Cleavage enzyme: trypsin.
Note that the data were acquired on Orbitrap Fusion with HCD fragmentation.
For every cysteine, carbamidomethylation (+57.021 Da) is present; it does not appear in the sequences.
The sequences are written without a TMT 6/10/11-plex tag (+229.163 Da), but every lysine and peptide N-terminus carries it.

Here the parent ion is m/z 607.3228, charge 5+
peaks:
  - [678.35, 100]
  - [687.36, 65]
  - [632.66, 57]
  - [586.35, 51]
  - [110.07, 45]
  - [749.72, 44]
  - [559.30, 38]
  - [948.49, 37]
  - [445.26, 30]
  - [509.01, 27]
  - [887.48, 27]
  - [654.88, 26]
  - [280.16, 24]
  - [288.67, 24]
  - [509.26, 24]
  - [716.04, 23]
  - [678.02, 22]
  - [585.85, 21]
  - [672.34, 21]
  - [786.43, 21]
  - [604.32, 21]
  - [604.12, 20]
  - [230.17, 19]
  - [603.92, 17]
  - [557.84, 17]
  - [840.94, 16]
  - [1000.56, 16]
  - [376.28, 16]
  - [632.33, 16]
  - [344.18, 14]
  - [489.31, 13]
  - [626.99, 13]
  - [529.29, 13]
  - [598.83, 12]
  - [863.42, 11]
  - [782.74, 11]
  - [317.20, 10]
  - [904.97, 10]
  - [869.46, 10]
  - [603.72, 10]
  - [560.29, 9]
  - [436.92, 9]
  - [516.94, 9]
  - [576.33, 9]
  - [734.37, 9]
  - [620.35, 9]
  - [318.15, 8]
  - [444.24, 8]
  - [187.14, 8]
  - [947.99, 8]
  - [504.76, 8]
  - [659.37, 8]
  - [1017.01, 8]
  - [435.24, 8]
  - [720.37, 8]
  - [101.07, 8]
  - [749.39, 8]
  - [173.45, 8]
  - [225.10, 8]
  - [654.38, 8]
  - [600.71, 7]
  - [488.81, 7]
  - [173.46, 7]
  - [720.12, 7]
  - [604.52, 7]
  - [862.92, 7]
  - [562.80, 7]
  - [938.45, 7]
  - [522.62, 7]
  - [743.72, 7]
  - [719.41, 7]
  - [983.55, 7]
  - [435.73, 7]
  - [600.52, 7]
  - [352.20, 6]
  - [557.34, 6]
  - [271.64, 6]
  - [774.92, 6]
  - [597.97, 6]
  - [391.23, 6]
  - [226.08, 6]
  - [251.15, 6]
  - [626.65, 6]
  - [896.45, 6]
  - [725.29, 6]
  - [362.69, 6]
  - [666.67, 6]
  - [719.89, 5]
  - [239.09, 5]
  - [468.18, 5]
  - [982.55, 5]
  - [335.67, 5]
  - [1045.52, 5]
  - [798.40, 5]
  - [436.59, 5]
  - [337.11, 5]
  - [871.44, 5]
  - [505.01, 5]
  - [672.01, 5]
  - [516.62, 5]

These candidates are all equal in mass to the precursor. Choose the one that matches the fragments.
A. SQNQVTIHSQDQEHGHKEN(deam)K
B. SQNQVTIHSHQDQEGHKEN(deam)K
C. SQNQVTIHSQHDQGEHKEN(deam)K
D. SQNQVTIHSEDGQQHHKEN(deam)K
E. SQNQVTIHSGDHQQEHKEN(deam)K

Answer: A, SQNQVTIHSQDQEHGHKEN(deam)K. Series b and y, matched ions: 28 for A, 21 for B, 20 for C, 19 for D and 19 for E.

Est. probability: 95%
Fragment annotation: 678.35 (y13+++), 687.36 (b4), 632.66 (y12+++), 586.35 (y6++), 110.07 (H immonium), 749.72 (y15+++), 559.30 (b3), 948.49 (y12++), 445.26 (b2), 887.48 (b6), 654.88 (y7++), 716.04 (y14+++), 786.43 (b5), 604.32 (b9-NH3++), 604.12 (prec-NH3^5 isotope), 230.17 (whole tag), 603.92 (prec-NH3^5), 557.84 (y5++), 840.94 (y10++), 1000.56 (b7), 376.28 (y1), 489.31 (y4++), 863.42 (b13++ isotope), 782.74 (y16+++), 317.20 (b1), 904.97 (y11++), 869.46 (b6-H2O), 603.72 (prec-H2O^5), 436.92 (y7+++), 734.37 (b11++), 620.35 (y3), 659.37 (a4), 1017.01 (y13++), 101.07 (Q immonium), 225.10 (int HS), 862.92 (b13++), 522.62 (y9+++), 983.55 (b7-NH3), 352.20 (int TIH), 774.92 (y9-NH3++), 391.23 (y6+++), 251.15 (int IH), 896.45 (y11-NH3++), 468.18 (int HSQD), 982.55 (b7-H2O), 798.40 (b12++)